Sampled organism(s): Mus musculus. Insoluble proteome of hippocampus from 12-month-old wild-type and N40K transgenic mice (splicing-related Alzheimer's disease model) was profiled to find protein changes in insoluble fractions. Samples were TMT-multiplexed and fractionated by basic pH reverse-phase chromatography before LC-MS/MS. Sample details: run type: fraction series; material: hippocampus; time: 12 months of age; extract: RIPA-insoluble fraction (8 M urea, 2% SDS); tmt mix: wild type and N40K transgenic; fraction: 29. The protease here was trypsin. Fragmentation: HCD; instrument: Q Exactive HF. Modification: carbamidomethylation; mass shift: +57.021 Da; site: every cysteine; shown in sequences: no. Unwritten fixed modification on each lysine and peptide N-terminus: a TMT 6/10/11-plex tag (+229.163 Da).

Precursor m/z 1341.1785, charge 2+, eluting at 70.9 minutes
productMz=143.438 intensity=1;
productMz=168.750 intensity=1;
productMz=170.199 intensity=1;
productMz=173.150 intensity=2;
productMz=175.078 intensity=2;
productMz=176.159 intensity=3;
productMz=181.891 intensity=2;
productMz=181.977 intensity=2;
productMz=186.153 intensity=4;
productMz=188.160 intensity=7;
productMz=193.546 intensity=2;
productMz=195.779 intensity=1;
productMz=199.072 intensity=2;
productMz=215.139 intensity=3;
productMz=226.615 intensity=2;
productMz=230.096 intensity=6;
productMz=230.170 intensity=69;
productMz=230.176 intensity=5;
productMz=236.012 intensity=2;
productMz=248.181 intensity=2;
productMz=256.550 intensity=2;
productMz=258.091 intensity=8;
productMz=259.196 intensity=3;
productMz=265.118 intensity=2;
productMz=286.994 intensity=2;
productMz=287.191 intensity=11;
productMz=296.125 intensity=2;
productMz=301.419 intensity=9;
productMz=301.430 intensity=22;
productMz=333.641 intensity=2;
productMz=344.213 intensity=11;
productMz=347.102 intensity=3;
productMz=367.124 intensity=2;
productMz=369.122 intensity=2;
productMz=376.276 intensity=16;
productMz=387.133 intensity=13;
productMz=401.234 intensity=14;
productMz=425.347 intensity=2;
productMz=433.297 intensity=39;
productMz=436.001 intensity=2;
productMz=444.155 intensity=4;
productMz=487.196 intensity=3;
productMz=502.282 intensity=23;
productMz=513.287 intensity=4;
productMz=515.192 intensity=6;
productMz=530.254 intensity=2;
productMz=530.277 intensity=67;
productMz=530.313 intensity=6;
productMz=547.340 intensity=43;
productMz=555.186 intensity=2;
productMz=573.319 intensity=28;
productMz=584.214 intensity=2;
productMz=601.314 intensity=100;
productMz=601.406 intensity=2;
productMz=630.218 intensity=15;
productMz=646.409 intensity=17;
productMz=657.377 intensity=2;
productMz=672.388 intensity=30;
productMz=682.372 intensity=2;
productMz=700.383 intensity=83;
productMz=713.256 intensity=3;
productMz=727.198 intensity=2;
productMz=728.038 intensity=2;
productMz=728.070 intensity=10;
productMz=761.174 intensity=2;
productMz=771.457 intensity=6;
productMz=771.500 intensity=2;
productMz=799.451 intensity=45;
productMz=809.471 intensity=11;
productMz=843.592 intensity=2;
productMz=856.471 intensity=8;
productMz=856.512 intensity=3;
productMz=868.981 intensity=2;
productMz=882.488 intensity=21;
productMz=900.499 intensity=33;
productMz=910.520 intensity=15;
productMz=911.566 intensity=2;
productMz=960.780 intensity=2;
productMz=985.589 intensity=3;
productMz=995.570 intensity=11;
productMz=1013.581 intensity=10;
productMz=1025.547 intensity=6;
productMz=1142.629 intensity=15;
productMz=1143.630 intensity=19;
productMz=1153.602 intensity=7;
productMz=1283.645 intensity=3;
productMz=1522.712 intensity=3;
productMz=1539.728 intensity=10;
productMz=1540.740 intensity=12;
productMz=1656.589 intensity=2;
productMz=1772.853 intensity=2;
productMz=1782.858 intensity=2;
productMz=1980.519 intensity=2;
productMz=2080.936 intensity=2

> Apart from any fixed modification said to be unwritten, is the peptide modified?
No modification to report.

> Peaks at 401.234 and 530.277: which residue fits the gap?
Here the gap is 129.043, a match for glutamate (E) with its residue mass of 129.043.

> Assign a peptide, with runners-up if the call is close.
GGGEAVVTLEPCEGADTYVNGK (99%)

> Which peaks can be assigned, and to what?
215.14  TL internal
230.10  PC-CO internal
230.17  cleaved tag
258.09  PC internal
259.20  a1+
265.12  TY internal
287.19  b1+
344.21  b2+
347.10  CEG internal
369.12  EPC-H2O internal
376.28  y1+
387.13  EPC internal
401.23  b3+
433.30  y2+
444.16  PCEG internal
502.28  a4+
515.19  PCEGA internal
530.28  b4+
530.31  y3-NH3+
547.34  y3+
573.32  a5+
601.31  b5+
630.22  PCEGAD internal
646.41  y4+
672.39  a6+
682.37  b6-H2O+
700.38  b6+
771.46  a7+
799.45  b7+
809.47  y5+
882.49  b8-H2O+
900.50  b8+
910.52  y6+
985.59  a9+
995.57  b9-H2O+
1013.58  b9+
1025.55  y7+
1142.63  b10+
1143.63  b10+ iso1
1153.60  y9+
1522.71  y12-NH3+
1539.73  y12+
1540.74  y12+ iso1

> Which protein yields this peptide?
Kinesin-like protein KIF1A (Kif1a, P33173), residues 549 to 570.

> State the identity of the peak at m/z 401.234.
m/z 401.234 is assigned as b3+, that is, the first 3 residues (GGG), charge 1+.